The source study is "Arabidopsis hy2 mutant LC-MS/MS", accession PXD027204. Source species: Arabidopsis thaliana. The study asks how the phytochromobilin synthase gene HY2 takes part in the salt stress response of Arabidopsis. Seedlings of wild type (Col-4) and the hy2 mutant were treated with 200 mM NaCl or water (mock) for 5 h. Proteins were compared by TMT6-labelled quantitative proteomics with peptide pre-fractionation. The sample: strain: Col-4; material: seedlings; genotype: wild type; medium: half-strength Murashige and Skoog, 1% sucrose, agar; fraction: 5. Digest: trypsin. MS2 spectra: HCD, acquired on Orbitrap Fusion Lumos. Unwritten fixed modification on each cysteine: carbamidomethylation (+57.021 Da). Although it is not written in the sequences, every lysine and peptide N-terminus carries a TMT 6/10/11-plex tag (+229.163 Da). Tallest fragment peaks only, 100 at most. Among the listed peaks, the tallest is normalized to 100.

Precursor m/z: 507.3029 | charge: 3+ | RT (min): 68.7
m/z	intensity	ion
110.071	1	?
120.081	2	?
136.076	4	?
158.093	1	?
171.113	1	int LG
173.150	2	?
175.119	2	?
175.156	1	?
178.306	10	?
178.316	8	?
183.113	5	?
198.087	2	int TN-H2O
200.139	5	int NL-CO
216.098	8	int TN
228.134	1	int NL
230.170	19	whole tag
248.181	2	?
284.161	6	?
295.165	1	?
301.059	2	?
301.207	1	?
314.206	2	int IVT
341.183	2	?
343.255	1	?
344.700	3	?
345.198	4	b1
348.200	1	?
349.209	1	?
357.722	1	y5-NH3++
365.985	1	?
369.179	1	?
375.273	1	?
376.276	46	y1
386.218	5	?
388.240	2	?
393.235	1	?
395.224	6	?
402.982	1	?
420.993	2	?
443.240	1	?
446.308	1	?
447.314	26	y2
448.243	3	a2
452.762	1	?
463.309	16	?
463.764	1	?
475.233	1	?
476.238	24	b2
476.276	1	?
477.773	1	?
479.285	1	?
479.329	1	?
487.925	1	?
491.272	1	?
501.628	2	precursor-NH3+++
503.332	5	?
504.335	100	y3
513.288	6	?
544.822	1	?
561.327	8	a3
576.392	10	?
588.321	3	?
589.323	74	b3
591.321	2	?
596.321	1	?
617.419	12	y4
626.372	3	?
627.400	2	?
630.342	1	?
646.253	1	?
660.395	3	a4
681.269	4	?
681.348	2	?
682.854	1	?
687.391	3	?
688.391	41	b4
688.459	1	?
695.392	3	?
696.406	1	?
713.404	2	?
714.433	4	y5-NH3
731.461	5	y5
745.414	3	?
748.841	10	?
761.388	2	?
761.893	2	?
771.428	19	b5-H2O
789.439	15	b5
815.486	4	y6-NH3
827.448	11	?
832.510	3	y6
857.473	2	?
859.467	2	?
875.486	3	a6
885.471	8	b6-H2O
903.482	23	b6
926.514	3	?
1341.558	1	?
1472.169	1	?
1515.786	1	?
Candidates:
#1 DMIVTNLGAK (0.99)
Elemental formula: C61[13C]8H120N14[15N]2O19S; Calculated mass: 1518.8845 Da; Error: +1.5 ppm; Observed mass: 1518.887 Da; Residues the ladder does not order: none